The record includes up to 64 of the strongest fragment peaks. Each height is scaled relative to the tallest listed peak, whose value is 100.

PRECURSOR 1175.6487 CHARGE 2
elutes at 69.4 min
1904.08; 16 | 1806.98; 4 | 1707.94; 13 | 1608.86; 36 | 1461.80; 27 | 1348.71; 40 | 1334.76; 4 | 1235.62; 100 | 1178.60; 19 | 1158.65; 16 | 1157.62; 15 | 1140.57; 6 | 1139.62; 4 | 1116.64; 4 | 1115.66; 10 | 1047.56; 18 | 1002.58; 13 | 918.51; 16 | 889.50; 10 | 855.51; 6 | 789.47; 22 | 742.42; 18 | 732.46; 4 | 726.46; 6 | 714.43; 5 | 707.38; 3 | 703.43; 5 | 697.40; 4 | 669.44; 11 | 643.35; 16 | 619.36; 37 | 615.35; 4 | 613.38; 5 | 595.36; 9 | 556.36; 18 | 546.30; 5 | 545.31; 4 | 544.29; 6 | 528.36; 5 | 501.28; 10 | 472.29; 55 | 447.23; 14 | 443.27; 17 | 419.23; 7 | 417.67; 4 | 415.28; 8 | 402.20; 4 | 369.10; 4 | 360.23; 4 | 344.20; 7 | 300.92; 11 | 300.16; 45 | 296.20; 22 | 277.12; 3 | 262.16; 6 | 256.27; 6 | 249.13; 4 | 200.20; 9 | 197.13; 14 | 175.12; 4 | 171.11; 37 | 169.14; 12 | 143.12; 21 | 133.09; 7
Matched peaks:
mz,ion
143.12,a2
169.14,internal PV-CO
171.11,b2
175.12,y1
197.13,internal PV
249.13,internal EF-CO
262.16,y2
277.12,internal EF
296.20,internal PVV
300.16,b3
344.20,internal FPV
360.23,internal VFL
419.23,a4
443.27,internal FPVV
447.23,b4
472.29,y4
544.29,b5
556.36,internal PVVFL
615.35,a6
619.36,y5
643.35,b6
669.44,internal PVVFLI
714.43,y6-H2O
732.46,y6
742.42,b7
789.47,y7
889.50,b8
918.51,y8
1002.58,b9
1047.56,y9
1115.66,b10
1178.60,y10
1235.62,y11
1348.71,y12
1461.80,y13
1608.86,y14
1707.94,y15
1806.98,y16
1904.08,y17
Candidate: GLEFPVVFLIGMEEGIFPLSR
P(correct): 0.99
Alternatives: nothing close
Elemental formula: C112H172N24O29S
Calculated monoisotopic mass: 2349.2443 Da
Mass error: +16.4 ppm
Explained intensity: 82%
Precursor neutral mass: 2349.283 Da

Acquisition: Sample details: material: bacterial cells; medium: meat simulation medium; time: exponential growth phase. The enzyme used for digestion was trypsin. Instrument: Q Exactive HF-X; fragmentation: HCD.